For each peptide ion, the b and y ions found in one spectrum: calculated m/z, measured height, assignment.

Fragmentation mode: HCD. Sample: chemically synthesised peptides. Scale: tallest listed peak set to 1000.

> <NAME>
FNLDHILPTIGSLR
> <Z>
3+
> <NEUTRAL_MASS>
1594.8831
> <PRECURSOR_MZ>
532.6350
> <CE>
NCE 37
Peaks
- MZ:1221.695 | rel_int:10 | ion:y11
- MZ:1106.668 | rel_int:10 | ion:y10
- MZ:1051.557 | rel_int:20 | ion:b9
- MZ:969.609 | rel_int:100 | ion:y9
- MZ:856.525 | rel_int:250 | ion:y8
- MZ:853.457 | rel_int:300 | ion:b7
- MZ:743.441 | rel_int:930 | ion:y7
- MZ:740.373 | rel_int:460 | ion:b6
- MZ:646.388 | rel_int:470 | ion:y6
- MZ:627.289 | rel_int:550 | ion:b5
- MZ:553.838 | rel_int:20 | ion:y10 2+
- MZ:545.341 | rel_int:600 | ion:y5
- MZ:490.230 | rel_int:20 | ion:b4
- MZ:432.257 | rel_int:1000 | ion:y4
- MZ:375.235 | rel_int:80 | ion:y3
- MZ:372.224 | rel_int:120 | ion:y7 2+
- MZ:370.690 | rel_int:20 | ion:b6 2+
- MZ:314.148 | rel_int:40 | ion:b5 2+
- MZ:288.203 | rel_int:20 | ion:y2
- MZ:262.119 | rel_int:220 | ion:b2
- MZ:175.119 | rel_int:190 | ion:y1
//

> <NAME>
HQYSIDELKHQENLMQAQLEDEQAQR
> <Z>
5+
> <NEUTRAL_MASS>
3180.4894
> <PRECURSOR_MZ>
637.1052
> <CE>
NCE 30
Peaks
- MZ:1116.528 | rel_int:20 | ion:y9
- MZ:1098.527 | rel_int:50 | ion:y18 2+
- MZ:1097.521 | rel_int:40 | ion:b18 2+
- MZ:1034.479 | rel_int:80 | ion:y17 2+
- MZ:1033.492 | rel_int:120 | ion:b17 2+
- MZ:997.973 | rel_int:90 | ion:b16 2+
- MZ:988.469 | rel_int:320 | ion:y8
- MZ:986.458 | rel_int:50 | ion:b8
- MZ:933.944 | rel_int:270 | ion:b15 2+
- MZ:875.385 | rel_int:610 | ion:y7
- MZ:873.374 | rel_int:100 | ion:b7
- MZ:868.424 | rel_int:330 | ion:b14 2+
- MZ:813.396 | rel_int:40 | ion:y20 3+
- MZ:811.882 | rel_int:80 | ion:b13 2+
- MZ:770.382 | rel_int:30 | ion:y19 3+
- MZ:754.860 | rel_int:60 | ion:b12 2+
- MZ:746.343 | rel_int:1000 | ion:y6
- MZ:744.331 | rel_int:120 | ion:b6
- MZ:732.687 | rel_int:130 | ion:y18 3+
- MZ:732.016 | rel_int:120 | ion:b18 3+
- MZ:690.339 | rel_int:100 | ion:b11 2+
- MZ:689.989 | rel_int:190 | ion:y17 3+
- MZ:689.330 | rel_int:220 | ion:b17 3+
- MZ:665.651 | rel_int:400 | ion:b16 3+
- MZ:631.316 | rel_int:470 | ion:y5
- MZ:629.304 | rel_int:180 | ion:b5
- MZ:626.309 | rel_int:30 | ion:b10 2+
- MZ:622.965 | rel_int:210 | ion:b15 3+
- MZ:579.285 | rel_int:370 | ion:b14 3+
- MZ:541.590 | rel_int:130 | ion:b13 3+
- MZ:516.220 | rel_int:60 | ion:b4
- MZ:503.576 | rel_int:10 | ion:b12 3+
- MZ:502.273 | rel_int:460 | ion:y4
- MZ:494.738 | rel_int:40 | ion:y8 2+
- MZ:437.190 | rel_int:10 | ion:b7 2+
- MZ:429.188 | rel_int:60 | ion:b3
- MZ:374.215 | rel_int:420 | ion:y3
- MZ:373.675 | rel_int:40 | ion:y6 2+
- MZ:303.178 | rel_int:200 | ion:y2
- MZ:266.125 | rel_int:210 | ion:b2
- MZ:175.119 | rel_int:200 | ion:y1
//

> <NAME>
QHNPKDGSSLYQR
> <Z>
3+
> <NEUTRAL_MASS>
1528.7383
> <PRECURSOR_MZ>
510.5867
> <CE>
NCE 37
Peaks
- MZ:1150.585 | rel_int:70 | ion:y10
- MZ:1053.532 | rel_int:80 | ion:y9
- MZ:925.437 | rel_int:860 | ion:y8
- MZ:810.410 | rel_int:670 | ion:y7
- MZ:753.389 | rel_int:210 | ion:y6
- MZ:720.342 | rel_int:30 | ion:b6
- MZ:701.347 | rel_int:50 | ion:y12 2+
- MZ:666.357 | rel_int:490 | ion:y5
- MZ:632.818 | rel_int:90 | ion:y11 2+
- MZ:579.325 | rel_int:480 | ion:y4
- MZ:575.796 | rel_int:260 | ion:y10 2+
- MZ:527.270 | rel_int:210 | ion:y9 2+
- MZ:477.220 | rel_int:100 | ion:b4
- MZ:466.241 | rel_int:1000 | ion:y3
- MZ:380.168 | rel_int:100 | ion:b3
- MZ:303.178 | rel_int:250 | ion:y2
- MZ:266.125 | rel_int:110 | ion:b2
- MZ:175.119 | rel_int:360 | ion:y1
//

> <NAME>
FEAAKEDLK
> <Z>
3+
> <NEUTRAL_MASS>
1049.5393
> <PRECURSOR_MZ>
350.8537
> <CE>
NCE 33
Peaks
- MZ:774.436 | rel_int:40 | ion:y7
- MZ:703.398 | rel_int:250 | ion:y6
- MZ:632.361 | rel_int:290 | ion:y5
- MZ:504.266 | rel_int:360 | ion:y4
- MZ:452.243 | rel_int:20 | ion:y8 2+
- MZ:387.721 | rel_int:70 | ion:y7 2+
- MZ:375.224 | rel_int:190 | ion:y3
- MZ:352.203 | rel_int:120 | ion:y6 2+
- MZ:348.155 | rel_int:70 | ion:b3
- MZ:316.684 | rel_int:90 | ion:y5 2+
- MZ:277.118 | rel_int:180 | ion:b2
- MZ:260.197 | rel_int:930 | ion:y2
- MZ:147.113 | rel_int:1000 | ion:y1
//

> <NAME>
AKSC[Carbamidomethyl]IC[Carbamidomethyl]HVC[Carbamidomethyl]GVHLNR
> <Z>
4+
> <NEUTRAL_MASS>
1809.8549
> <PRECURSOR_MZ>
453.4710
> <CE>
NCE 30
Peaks
- MZ:1091.553 | rel_int:20 | ion:y9
- MZ:954.494 | rel_int:170 | ion:y8
- MZ:855.425 | rel_int:380 | ion:y7
- MZ:806.369 | rel_int:60 | ion:y13 2+
- MZ:762.853 | rel_int:60 | ion:y12 2+
- MZ:695.395 | rel_int:230 | ion:y6
- MZ:682.837 | rel_int:370 | ion:y11 2+
- MZ:638.373 | rel_int:30 | ion:y5
- MZ:636.786 | rel_int:20 | ion:b11 2+
- MZ:626.295 | rel_int:610 | ion:y10 2+
- MZ:587.252 | rel_int:100 | ion:b10 2+
- MZ:580.613 | rel_int:110 | ion:y14 3+
- MZ:560.286 | rel_int:20 | ion:b5
- MZ:546.280 | rel_int:590 | ion:y9 2+
- MZ:539.305 | rel_int:370 | ion:y4
- MZ:537.915 | rel_int:1000 | ion:y13 3+
- MZ:508.904 | rel_int:260 | ion:y12 3+
- MZ:477.751 | rel_int:180 | ion:y8 2+
- MZ:455.561 | rel_int:100 | ion:y11 3+
- MZ:447.202 | rel_int:60 | ion:b4
- MZ:429.191 | rel_int:30 | ion:b7 2+
- MZ:428.216 | rel_int:290 | ion:y7 2+
- MZ:417.866 | rel_int:80 | ion:y10 3+
- MZ:402.246 | rel_int:480 | ion:y3
- MZ:364.522 | rel_int:100 | ion:y9 3+
- MZ:348.201 | rel_int:70 | ion:y6 2+
- MZ:289.162 | rel_int:170 | ion:y2
- MZ:270.156 | rel_int:300 | ion:y4 2+
- MZ:201.627 | rel_int:10 | ion:y3 2+
- MZ:200.139 | rel_int:150 | ion:b2
- MZ:175.119 | rel_int:120 | ion:y1
//

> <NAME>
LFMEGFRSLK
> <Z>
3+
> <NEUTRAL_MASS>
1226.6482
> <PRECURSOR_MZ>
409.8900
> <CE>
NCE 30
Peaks
- MZ:967.503 | rel_int:180 | ion:y8
- MZ:836.462 | rel_int:1000 | ion:y7
- MZ:707.420 | rel_int:880 | ion:y6
- MZ:650.398 | rel_int:60 | ion:y5
- MZ:557.789 | rel_int:390 | ion:y9 2+
- MZ:503.330 | rel_int:50 | ion:y4
- MZ:484.255 | rel_int:700 | ion:y8 2+
- MZ:418.735 | rel_int:180 | ion:y7 2+
- MZ:354.214 | rel_int:140 | ion:y6 2+
- MZ:347.229 | rel_int:30 | ion:y3
- MZ:261.160 | rel_int:110 | ion:b2
- MZ:260.197 | rel_int:20 | ion:y2
- MZ:147.113 | rel_int:170 | ion:y1
//

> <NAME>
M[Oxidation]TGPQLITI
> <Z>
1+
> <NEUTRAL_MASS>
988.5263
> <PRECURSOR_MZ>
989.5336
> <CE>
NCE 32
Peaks
- MZ:858.439 | rel_int:52 | ion:b8
- MZ:757.391 | rel_int:281 | ion:b7
- MZ:684.429 | rel_int:167 | ion:y6
- MZ:644.307 | rel_int:1000 | ion:b6
- MZ:531.223 | rel_int:812 | ion:b5
- MZ:403.165 | rel_int:73 | ion:b4
- MZ:306.112 | rel_int:344 | ion:b3
- MZ:249.090 | rel_int:969 | ion:b2
- MZ:233.150 | rel_int:125 | ion:y2
//

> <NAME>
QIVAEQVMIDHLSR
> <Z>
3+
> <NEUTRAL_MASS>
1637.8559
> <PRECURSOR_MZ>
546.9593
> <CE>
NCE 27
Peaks
- MZ:970.514 | rel_int:90 | ion:y8
- MZ:871.445 | rel_int:210 | ion:y7
- MZ:755.906 | rel_int:20 | ion:y13 2+
- MZ:740.405 | rel_int:160 | ion:y6
- MZ:699.364 | rel_int:400 | ion:y12 2+
- MZ:649.830 | rel_int:440 | ion:y11 2+
- MZ:627.321 | rel_int:140 | ion:y5
- MZ:614.311 | rel_int:210 | ion:y10 2+
- MZ:549.790 | rel_int:100 | ion:y9 2+
- MZ:541.298 | rel_int:1000 | ion:b5
- MZ:512.294 | rel_int:80 | ion:y4
- MZ:485.761 | rel_int:80 | ion:y8 2+
- MZ:436.226 | rel_int:90 | ion:y7 2+
- MZ:375.235 | rel_int:30 | ion:y3
- MZ:370.706 | rel_int:50 | ion:y6 2+
- MZ:314.164 | rel_int:20 | ion:y5 2+
- MZ:262.151 | rel_int:30 | ion:y2
- MZ:242.150 | rel_int:80 | ion:b2
- MZ:175.119 | rel_int:20 | ion:y1
//

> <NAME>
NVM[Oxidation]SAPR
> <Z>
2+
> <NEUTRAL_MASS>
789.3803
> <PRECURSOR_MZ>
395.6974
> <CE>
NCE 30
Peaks
- MZ:676.345 | rel_int:25 | ion:y6
- MZ:577.276 | rel_int:1000 | ion:y5
- MZ:430.241 | rel_int:864 | ion:y4
- MZ:361.154 | rel_int:62 | ion:b3
- MZ:343.209 | rel_int:123 | ion:y3
- MZ:338.676 | rel_int:99 | ion:y6 2+
- MZ:289.142 | rel_int:62 | ion:y5 2+
- MZ:272.172 | rel_int:198 | ion:y2
- MZ:214.119 | rel_int:210 | ion:b2
- MZ:175.119 | rel_int:136 | ion:y1
//

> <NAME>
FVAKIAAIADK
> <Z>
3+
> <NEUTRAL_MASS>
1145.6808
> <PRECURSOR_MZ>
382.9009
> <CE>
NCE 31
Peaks
- MZ:900.551 | rel_int:40 | ion:y9
- MZ:829.514 | rel_int:90 | ion:y8
- MZ:701.419 | rel_int:1000 | ion:y7
- MZ:630.397 | rel_int:70 | ion:b6
- MZ:588.335 | rel_int:850 | ion:y6
- MZ:559.360 | rel_int:50 | ion:b5
- MZ:517.298 | rel_int:370 | ion:y5
- MZ:500.314 | rel_int:120 | ion:y10 2+
- MZ:450.779 | rel_int:270 | ion:y9 2+
- MZ:446.261 | rel_int:400 | ion:y4
- MZ:415.261 | rel_int:300 | ion:y8 2+
- MZ:333.177 | rel_int:890 | ion:y3
- MZ:318.181 | rel_int:60 | ion:b3
- MZ:315.702 | rel_int:10 | ion:b6 2+
- MZ:262.140 | rel_int:500 | ion:y2
- MZ:247.144 | rel_int:200 | ion:b2
- MZ:223.634 | rel_int:40 | ion:y4 2+
- MZ:147.113 | rel_int:440 | ion:y1
//

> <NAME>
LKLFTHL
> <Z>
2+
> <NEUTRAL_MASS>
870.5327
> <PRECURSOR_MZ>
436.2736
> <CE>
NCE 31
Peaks
- MZ:758.456 | rel_int:330 | ion:y6
- MZ:740.445 | rel_int:350 | ion:b6
- MZ:630.361 | rel_int:1000 | ion:y5
- MZ:517.277 | rel_int:460 | ion:y4
- MZ:379.732 | rel_int:310 | ion:y6 2+
- MZ:370.208 | rel_int:490 | ion:y3
- MZ:355.270 | rel_int:100 | ion:b3
- MZ:269.161 | rel_int:870 | ion:y2
- MZ:242.186 | rel_int:160 | ion:b2
- MZ:132.102 | rel_int:410 | ion:y1
//

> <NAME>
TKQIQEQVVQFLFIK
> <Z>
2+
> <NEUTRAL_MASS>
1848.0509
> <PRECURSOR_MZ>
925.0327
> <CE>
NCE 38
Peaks
- MZ:1491.857 | rel_int:80 | ion:y12
- MZ:1378.773 | rel_int:100 | ion:y11
- MZ:1329.716 | rel_int:70 | ion:b11
- MZ:1250.714 | rel_int:150 | ion:y10
- MZ:1182.648 | rel_int:110 | ion:b10
- MZ:1121.672 | rel_int:90 | ion:y9
- MZ:1054.589 | rel_int:160 | ion:b9
- MZ:993.613 | rel_int:110 | ion:y8
- MZ:955.521 | rel_int:250 | ion:b8
- MZ:894.545 | rel_int:260 | ion:y7
- MZ:856.452 | rel_int:130 | ion:b7
- MZ:795.476 | rel_int:230 | ion:y6
- MZ:728.394 | rel_int:70 | ion:b6
- MZ:667.418 | rel_int:300 | ion:y5
- MZ:665.362 | rel_int:60 | ion:b11 2+
- MZ:599.351 | rel_int:110 | ion:b5
- MZ:591.828 | rel_int:70 | ion:b10 2+
- MZ:527.798 | rel_int:30 | ion:b9 2+
- MZ:520.349 | rel_int:290 | ion:y4
- MZ:478.264 | rel_int:70 | ion:b8 2+
- MZ:471.293 | rel_int:200 | ion:b4
- MZ:428.730 | rel_int:40 | ion:b7 2+
- MZ:407.265 | rel_int:450 | ion:y3
- MZ:358.208 | rel_int:1000 | ion:b3
- MZ:260.197 | rel_int:410 | ion:y2
- MZ:230.150 | rel_int:870 | ion:b2
- MZ:147.113 | rel_int:460 | ion:y1
//

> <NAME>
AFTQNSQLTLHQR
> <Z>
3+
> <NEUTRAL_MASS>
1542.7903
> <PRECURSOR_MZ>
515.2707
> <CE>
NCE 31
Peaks
- MZ:1096.586 | rel_int:300 | ion:y9
- MZ:982.543 | rel_int:200 | ion:y8
- MZ:895.511 | rel_int:160 | ion:y7
- MZ:767.452 | rel_int:470 | ion:y6
- MZ:736.884 | rel_int:60 | ion:y12 2+
- MZ:663.350 | rel_int:930 | ion:y11 2+
- MZ:654.368 | rel_int:1000 | ion:y5
- MZ:612.826 | rel_int:340 | ion:y10 2+
- MZ:553.320 | rel_int:440 | ion:y4
- MZ:548.797 | rel_int:680 | ion:y9 2+
- MZ:491.775 | rel_int:280 | ion:y8 2+
- MZ:448.259 | rel_int:50 | ion:y7 2+
- MZ:440.236 | rel_int:700 | ion:y3
- MZ:384.230 | rel_int:90 | ion:y6 2+
- MZ:320.160 | rel_int:80 | ion:b3
- MZ:303.178 | rel_int:340 | ion:y2
- MZ:277.164 | rel_int:80 | ion:y4 2+
- MZ:220.622 | rel_int:110 | ion:y3 2+
- MZ:219.113 | rel_int:480 | ion:b2
- MZ:175.119 | rel_int:260 | ion:y1
//

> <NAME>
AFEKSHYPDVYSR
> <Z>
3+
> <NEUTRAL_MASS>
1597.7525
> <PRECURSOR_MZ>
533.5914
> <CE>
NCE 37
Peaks
- MZ:1123.517 | rel_int:70 | ion:y9
- MZ:1036.485 | rel_int:40 | ion:y8
- MZ:899.426 | rel_int:210 | ion:y7
- MZ:863.405 | rel_int:40 | ion:b7
- MZ:764.365 | rel_int:20 | ion:y12 2+
- MZ:736.362 | rel_int:1000 | ion:y6
- MZ:700.341 | rel_int:150 | ion:b6
- MZ:690.831 | rel_int:40 | ion:y11 2+
- MZ:639.310 | rel_int:370 | ion:y5
- MZ:626.309 | rel_int:50 | ion:y10 2+
- MZ:563.282 | rel_int:30 | ion:b5
- MZ:562.262 | rel_int:40 | ion:y9 2+
- MZ:524.283 | rel_int:540 | ion:y4
- MZ:518.746 | rel_int:50 | ion:y8 2+
- MZ:476.250 | rel_int:30 | ion:b4
- MZ:425.214 | rel_int:140 | ion:y3
- MZ:368.685 | rel_int:250 | ion:y6 2+
- MZ:350.674 | rel_int:50 | ion:b6 2+
- MZ:262.151 | rel_int:70 | ion:y2
- MZ:219.113 | rel_int:130 | ion:b2
- MZ:175.119 | rel_int:200 | ion:y1
//